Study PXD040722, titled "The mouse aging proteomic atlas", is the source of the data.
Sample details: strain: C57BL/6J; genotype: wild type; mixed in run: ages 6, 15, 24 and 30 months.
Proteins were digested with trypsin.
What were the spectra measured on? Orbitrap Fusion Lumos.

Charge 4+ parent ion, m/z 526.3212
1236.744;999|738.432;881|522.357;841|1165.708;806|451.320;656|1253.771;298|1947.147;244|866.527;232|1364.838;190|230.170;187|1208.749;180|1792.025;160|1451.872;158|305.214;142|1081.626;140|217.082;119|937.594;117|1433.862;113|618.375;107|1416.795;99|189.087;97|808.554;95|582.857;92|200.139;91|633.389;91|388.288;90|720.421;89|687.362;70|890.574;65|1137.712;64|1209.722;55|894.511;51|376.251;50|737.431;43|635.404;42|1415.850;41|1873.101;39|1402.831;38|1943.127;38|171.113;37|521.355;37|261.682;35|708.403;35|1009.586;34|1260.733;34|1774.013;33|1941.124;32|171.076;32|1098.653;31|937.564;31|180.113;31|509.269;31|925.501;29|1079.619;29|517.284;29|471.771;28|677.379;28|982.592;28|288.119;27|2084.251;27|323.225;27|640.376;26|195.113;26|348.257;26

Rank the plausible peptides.
AK(+304.21)EDLAK(+304.21)SEAK(+304.21)
Assignment confidence: 98%

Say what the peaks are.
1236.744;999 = ?|738.432;881 = y4|522.357;841 = y2|1165.708;806 = ?|451.320;656 = y1|1253.771;298 = ?|1947.147;244 = ?|866.527;232 = ?|1364.838;190 = b7|230.170;187 = ?|1208.749;180 = ?|1792.025;160 = ?|1451.872;158 = b8|305.214;142 = tag ion|1081.626;140 = ?|217.082;119 = ?|937.594;117 = ?|1433.862;113 = b8-H2O|618.375;107 = ?|1416.795;99 = ?|189.087;97 = ?|808.554;95 = ?|582.857;92 = ?|200.139;91 = ?|633.389;91 = b3|388.288;90 = ?|720.421;89 = y4-H2O|687.362;70 = ?|890.574;65 = ?|1137.712;64 = ?|1209.722;55 = ?|894.511;51 = ?|376.251;50 = ?|737.431;43 = ?|635.404;42 = ?|1415.850;41 = ?|1873.101;39 = ?|1402.831;38 = ?|1943.127;38 = ?|171.113;37 = ?|521.355;37 = ?|261.682;35 = y2++|708.403;35 = ?|1009.586;34 = ?|1260.733;34 = ?|1774.013;33 = ?|1941.124;32 = ?|171.076;32 = ?|1098.653;31 = ?|937.564;31 = ?|180.113;31 = ?|509.269;31 = ?|925.501;29 = ?|1079.619;29 = ?|517.284;29 = ?|471.771;28 = ?|677.379;28 = K(+304.21)ED internal|982.592;28 = ?|288.119;27 = SEA internal|2084.251;27 = ?|323.225;27 = ?|640.376;26 = ?|195.113;26 = ?|348.257;26 = ?

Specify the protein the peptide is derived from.
Myosin-4 (Myh4, Q5SX39), residues 863 to 873.

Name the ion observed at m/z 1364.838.
The ion b7 accounts for m/z 1364.838: the first 7 residues (AKEDLAK), charge 1+.

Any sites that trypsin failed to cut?
Missed after K2 and K7; count 2.